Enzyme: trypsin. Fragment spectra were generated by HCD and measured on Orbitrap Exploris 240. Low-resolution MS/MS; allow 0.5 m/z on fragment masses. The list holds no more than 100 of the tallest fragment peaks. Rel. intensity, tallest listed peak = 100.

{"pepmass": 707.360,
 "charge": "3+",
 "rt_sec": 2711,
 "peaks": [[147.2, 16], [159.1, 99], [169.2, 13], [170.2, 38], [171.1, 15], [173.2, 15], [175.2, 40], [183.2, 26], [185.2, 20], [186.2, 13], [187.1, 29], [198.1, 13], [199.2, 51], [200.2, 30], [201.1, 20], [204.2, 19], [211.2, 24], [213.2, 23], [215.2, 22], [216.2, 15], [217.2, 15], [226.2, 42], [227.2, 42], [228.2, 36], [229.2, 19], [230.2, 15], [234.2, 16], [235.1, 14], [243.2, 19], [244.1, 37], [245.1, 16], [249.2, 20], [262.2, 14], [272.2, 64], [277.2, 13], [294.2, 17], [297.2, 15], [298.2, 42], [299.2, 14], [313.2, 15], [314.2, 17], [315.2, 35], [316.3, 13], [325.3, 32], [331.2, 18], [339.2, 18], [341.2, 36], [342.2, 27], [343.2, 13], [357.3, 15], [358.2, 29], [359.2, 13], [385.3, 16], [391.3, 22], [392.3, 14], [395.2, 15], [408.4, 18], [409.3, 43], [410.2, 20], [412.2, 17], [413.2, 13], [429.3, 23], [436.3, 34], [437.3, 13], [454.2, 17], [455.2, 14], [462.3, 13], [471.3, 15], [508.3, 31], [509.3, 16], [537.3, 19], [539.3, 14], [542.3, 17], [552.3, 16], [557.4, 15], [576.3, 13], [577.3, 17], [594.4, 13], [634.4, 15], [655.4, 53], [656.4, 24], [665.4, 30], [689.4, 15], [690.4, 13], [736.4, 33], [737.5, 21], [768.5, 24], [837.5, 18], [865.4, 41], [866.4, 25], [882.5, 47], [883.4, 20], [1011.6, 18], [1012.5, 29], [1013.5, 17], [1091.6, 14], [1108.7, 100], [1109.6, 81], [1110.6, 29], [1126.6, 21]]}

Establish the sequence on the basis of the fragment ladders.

The 3+ precursor ion, m/z 707.360, has neutral mass 2119.058 Da.

y ladder (C-terminus first), start = water + proton (19.018):
y1 175.2: +156.2 = R
y2 272.2: +97.0 = P
y3 409.3: +137.1 = H
y4 508.3: +99.0 = V
y5 655.4: +147.1 = F
y6 768.5: +113.1 = L/I
y7 882.5: +114.0 = N
y8 1011.6: +129.1 = E
y9 1108.7: +97.1 = P
Whole peptide (MH+) minus the last y ion: 1011.4 = a gap of unknown composition

b ladder, read from the N-terminal end, beginning with a proton (1.007):
b2 315.2: +314.2 = a gap that may be K/Q + W (this step gives no order)
b3 429.3: +114.1 = N
b4 542.3: +113.0 = L/I
b ion 1012.5: +470.2 = a gap of unknown composition

These singly charged ions give only part of the sequence: <314.2>NL<470.2>PENLFVHPR. Each L may be isoleucine.

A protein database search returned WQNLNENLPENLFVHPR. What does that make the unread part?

Gap 314.2 -> WQ (314.138)
Gap 470.2 -> NENL (470.213)
The whole peptide comes to 2119.060 Da, against 2119.058 measured.

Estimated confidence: confident, 99%
Interpreted peaks: immonium W = 159.1 | y1 = 175.2 | y2 = 272.2 | b2-H2O = 297.2 | b2 = 315.2 | y3-H2O = 391.3 | y3 = 409.3 | b3-NH3 = 412.2 | b3 = 429.3 | y4 = 508.3 | b4 = 542.3 | y5 = 655.4 | y6 = 768.5 | y7 = 882.5 | y7 M+1 = 883.4 | y8 = 1011.6 | b8 = 1012.5 | b8 M+1 = 1013.5 | b9-H2O or y9-NH3 = 1091.6 | y9 = 1108.7